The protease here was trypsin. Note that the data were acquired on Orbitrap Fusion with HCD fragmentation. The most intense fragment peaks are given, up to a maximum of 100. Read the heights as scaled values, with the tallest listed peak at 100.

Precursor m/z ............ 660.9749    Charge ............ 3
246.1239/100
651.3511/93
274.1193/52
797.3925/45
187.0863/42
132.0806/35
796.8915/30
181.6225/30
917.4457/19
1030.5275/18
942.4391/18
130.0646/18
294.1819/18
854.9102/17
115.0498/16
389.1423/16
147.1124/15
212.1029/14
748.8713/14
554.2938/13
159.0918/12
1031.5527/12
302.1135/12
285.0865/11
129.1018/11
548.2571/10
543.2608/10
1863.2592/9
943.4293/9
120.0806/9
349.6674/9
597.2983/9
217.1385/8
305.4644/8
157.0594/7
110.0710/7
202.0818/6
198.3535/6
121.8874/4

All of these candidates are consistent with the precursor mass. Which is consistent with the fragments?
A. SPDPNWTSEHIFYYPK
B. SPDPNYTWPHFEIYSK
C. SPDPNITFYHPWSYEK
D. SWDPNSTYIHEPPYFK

The answer is SWDPNSTYIHEPPYFK, option D.

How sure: 99%
Fragment matches:
- 110.0710: imm H
- 120.0806: imm F
- 129.1018: y1-H2O
- 147.1124: y1
- 159.0918: imm W
- 202.0818: internal-NS
- 212.1029: internal-PN
- 246.1239: a2
- 274.1193: b2
- 294.1819: y2
- 302.1135: internal-WD
- 389.1423: b3
- 554.2938: y4
- 597.2983: y9^2+
- 651.3511: y5
- 796.8915: y13^2+
- 797.3925: y13^2+ 13C
- 917.4457: y7
- 1030.5275: y8